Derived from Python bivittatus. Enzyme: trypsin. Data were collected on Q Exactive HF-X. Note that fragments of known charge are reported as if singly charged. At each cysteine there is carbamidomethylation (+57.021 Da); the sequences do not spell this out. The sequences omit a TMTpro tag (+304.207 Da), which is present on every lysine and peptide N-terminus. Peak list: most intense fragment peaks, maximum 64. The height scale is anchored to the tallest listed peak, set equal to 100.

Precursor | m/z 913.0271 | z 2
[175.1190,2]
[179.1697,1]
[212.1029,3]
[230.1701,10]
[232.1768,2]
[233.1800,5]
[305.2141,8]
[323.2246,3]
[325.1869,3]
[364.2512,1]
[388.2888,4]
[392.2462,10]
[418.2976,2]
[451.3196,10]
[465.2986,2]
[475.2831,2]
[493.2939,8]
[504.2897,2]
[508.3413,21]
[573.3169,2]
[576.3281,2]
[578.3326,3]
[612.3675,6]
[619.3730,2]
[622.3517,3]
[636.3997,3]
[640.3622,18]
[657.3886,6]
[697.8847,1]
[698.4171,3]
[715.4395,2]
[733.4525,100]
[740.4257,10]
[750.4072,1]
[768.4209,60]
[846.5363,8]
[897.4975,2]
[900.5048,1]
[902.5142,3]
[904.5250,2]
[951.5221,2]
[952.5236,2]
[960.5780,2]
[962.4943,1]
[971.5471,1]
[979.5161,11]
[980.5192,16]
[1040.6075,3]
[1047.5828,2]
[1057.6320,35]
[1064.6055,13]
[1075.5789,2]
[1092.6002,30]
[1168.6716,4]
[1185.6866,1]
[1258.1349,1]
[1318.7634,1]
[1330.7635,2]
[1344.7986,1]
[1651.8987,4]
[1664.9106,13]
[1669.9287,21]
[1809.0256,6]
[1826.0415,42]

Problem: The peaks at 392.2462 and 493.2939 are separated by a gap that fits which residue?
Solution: Difference 101.0477, in line with threonine (T) (residue mass 101.0477).

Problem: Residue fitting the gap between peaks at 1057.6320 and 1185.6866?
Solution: The peaks are 128.0546 apart, matching glutamine (Q) with residue mass 128.0586.

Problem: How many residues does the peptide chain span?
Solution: 11 amino acid residues.

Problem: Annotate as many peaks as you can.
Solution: y1 +K at 451.32 | y2 +G at 508.34 | y3 +Q at 636.40 | y4 +P at 733.45 | y5 +I at 846.54 | y6 +N at 960.58 | y7 +P at 1057.63 | y8 +Q at 1185.69 | b1 +S at 392.25 | b2 +T at 493.29 | b3 +F at 640.36 | b4 +Q at 768.42 | b6 +PN at 979.52 | b7 +I at 1092.60 | y3-NH3 at 619.37 | y4-H2O at 715.44 | y7-NH3 at 1040.61 | y8-NH3 at 1168.67 | b2-H2O at 475.28 | b3-H2O at 622.35 | b4-H2O at 750.41 | b6-NH3 at 962.49 | b7-NH3 at 1075.58 | a1 at 364.25 | a2 at 465.30 | a3 at 612.37 | a4 at 740.43 | a6 at 951.52 | a7 at 1064.61 | int. PN at 212.10 | int. PNI at 325.19 | whole tag at 305.21 | a6 iso1 at 952.52

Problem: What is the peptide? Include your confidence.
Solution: STFQPNIPQGK, probability 99%

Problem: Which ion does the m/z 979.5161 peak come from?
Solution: You are looking at b6 at m/z 979.5161, which corresponds to the first 6 residues (STFQPN), charge 1+.

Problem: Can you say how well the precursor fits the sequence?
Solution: Using the theoretical m/z of 913.0268, one obtains an error of +0.3 ppm.